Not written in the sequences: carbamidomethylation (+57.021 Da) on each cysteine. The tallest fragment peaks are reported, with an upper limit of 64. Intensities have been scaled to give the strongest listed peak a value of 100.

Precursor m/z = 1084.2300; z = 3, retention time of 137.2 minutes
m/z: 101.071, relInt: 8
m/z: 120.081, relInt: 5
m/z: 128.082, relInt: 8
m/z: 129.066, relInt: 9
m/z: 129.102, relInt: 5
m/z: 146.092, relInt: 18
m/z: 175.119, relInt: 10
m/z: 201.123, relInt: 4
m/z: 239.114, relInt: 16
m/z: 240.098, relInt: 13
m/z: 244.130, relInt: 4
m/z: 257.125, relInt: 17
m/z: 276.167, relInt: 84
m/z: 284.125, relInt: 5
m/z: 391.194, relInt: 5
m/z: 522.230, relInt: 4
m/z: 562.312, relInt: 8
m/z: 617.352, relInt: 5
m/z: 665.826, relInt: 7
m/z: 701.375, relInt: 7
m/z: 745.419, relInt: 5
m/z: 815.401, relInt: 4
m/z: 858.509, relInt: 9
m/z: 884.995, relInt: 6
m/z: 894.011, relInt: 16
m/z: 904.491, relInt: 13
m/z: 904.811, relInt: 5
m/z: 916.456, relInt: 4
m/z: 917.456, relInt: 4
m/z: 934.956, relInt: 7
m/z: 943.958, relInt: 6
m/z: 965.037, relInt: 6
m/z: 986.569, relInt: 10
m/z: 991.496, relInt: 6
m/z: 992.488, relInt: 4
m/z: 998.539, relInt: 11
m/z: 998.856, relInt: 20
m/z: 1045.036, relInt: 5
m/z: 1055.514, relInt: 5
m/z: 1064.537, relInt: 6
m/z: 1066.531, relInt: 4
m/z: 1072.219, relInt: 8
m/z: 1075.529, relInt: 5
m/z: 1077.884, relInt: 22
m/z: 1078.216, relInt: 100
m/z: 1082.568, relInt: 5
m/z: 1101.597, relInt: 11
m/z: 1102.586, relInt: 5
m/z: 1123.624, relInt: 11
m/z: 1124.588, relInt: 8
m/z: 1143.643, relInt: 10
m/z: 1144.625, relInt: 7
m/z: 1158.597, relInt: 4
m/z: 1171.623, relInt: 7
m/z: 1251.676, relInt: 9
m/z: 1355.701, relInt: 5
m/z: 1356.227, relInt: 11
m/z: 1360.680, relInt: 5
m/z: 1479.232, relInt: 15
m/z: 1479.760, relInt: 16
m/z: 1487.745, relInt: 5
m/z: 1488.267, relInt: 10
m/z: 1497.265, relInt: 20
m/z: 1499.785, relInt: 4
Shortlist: {"QQPADAAARPGVHETLN[Deamidated]EIQHQLQLLDTR": "90%", "QQPADAAARPGVHETLNEIQHQLQLLDTR picked at isotope +1": "10%"}
Either deamidation, or the instrument picked a heavier isotope.
Modified residues: deamidation on N17
Elemental formula: C138H224N44O47
Calculated monoisotopic mass: 3249.6491 Da
Mass error: +5.9 ppm
From protein: EMILIN-1 (EMILIN1, Q9Y6C2)
Explained peaks, taking the likeliest candidate: 101.071 is a1, 175.119 is y1, 239.114 is b2-H2O, 240.098 is b2-NH3, 244.130 is y4-NH3^2+, 257.125 is b2, 276.167 is y2, 284.125 is int. PAD, 391.194 is y3, 522.230 is b5-H2O, 562.312 is y9^2+, 617.352 is y5, 745.419 is y6, 858.509 is y7, 934.956 is b18-H2O^2+, 943.958 is b18^2+, 986.569 is y8, 991.496 is b19-H2O^2+, 998.856 is y27^3+, 1045.036 is y17^2+, 1055.514 is b20-H2O^2+, 1064.537 is b20^2+, 1078.216 is parent-H2O^3+, 1123.624 is y9, 1171.623 is y20^2+, 1251.676 is y10, 1356.227 is y24^2+, 1479.232 is b27-H2O^2+, 1479.760 is b27-NH3^2+, 1488.267 is b27^2+

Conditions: Sample from Homo sapiens. Experimental condition: material: prostate tissue, formalin-fixed paraffin-embedded; method: Super-SILAC spike-in standard, SAX fractionation, Q Exactive; extract: whole cell protein extract, FASP digest. The sample was digested using trypsin. Fragmentation technique: HCD.